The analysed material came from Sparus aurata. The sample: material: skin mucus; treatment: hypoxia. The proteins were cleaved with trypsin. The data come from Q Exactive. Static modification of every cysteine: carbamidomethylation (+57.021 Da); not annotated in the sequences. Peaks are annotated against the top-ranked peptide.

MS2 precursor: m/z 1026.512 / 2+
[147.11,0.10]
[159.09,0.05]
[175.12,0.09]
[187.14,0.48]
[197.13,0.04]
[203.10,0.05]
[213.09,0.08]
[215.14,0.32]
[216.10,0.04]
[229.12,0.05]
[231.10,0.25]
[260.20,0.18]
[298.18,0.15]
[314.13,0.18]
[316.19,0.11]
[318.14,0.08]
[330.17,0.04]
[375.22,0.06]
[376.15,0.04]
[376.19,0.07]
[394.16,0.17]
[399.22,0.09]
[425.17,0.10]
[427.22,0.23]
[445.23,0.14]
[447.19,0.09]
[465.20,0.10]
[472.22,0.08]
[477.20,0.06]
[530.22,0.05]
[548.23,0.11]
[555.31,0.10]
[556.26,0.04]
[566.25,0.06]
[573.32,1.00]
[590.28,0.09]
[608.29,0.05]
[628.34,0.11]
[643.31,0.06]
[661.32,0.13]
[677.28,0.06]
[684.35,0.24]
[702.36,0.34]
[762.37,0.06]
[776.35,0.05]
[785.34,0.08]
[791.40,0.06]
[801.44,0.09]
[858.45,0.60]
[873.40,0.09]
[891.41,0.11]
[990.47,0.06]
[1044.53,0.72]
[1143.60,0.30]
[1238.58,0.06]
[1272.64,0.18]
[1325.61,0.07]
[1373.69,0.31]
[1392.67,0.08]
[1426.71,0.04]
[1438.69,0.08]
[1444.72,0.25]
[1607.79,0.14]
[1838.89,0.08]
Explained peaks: 573.32 y5 | 1044.53 y9 | 858.45 y8 | 187.14 a2 | 702.36 y6 | 215.14 b2 | 1373.69 y12 | 1143.60 y10 | 231.10 int(TE) | 1444.72 y13 | 684.35 y6-H2O | 427.22 b4-H2O | 314.13 int(PTD) | 260.20 y2 | 1272.64 y11 | 394.16 int(TEY) | 298.18 b3-H2O | 445.23 b4 | 1607.79 y14 | 661.32 b6-H2O | 316.19 b3 | 891.41 b8-H2O | 465.20 int(TEYA) | 147.11 y1 | 555.31 y5-H2O | 801.44 y7 | 590.28 b5-H2O | 472.22 int(EVWG) | 213.09 int(TE-H2O) | 990.47 b9-H2O | 762.37 b7-H2O | 375.22 y3 | 203.10 int(TE-CO) | 608.29 b5 | 159.09 immonium W | 229.12 int(EV) | 376.15 int(TEY-H2O) | 197.13 b2-H2O | 330.17 int(TEV) | 1426.71 y13-H2O
Assignment: TITEYATEVWGVEPTDLK
Estimated confidence: very high
Molecular formula: C93H142N20O32
Theoretical neutral mass: 2051.0099 Da
Bonds covered: 15 of 17
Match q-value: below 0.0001
Source protein: Alpha-1,4 glucan phosphorylase (PYGL, A0A671WEA0)
Protein positions: 815-832